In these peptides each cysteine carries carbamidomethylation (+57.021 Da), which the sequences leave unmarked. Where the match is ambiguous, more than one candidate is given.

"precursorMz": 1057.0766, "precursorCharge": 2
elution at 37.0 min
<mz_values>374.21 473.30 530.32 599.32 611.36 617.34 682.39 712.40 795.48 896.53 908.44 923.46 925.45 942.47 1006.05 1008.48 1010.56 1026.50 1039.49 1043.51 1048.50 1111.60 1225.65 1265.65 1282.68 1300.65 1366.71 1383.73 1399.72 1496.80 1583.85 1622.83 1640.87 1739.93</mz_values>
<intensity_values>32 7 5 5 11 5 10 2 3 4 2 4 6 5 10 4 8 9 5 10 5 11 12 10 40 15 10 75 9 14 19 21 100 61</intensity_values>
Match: M[Oxidation]IIVGSITGNTNTLAGNVPPK [0.99]
PTMs: oxidation on M1
Mass error: +6.5 ppm
Share of listed intensity explained: 85%
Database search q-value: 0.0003
Observed mass: 2112.139 Da
Peak annotations:
y17: 1640.87
y14: 1383.73
y18: 1739.93
y13: 1282.68
b3: 374.21
y17-H2O: 1622.83
y16: 1583.85
b13-H2O: 1300.65
y15: 1496.80
y12: 1225.65
y11: 1111.60
y6: 611.36
y13-NH3: 1265.65
y14-NH3: 1366.71
y7: 682.39
y10: 1010.56
b6-H2O: 599.32
b6: 617.34
y9: 896.53
y8: 795.48
b7-H2O: 712.40

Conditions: organism=Arabidopsis thaliana. Conditions of this sample: strain: Col-0; time: 2.5 weeks growth; medium: soil, 16 hour photoperiod. Digested with trypsin. Note that the instrument was Q Exactive.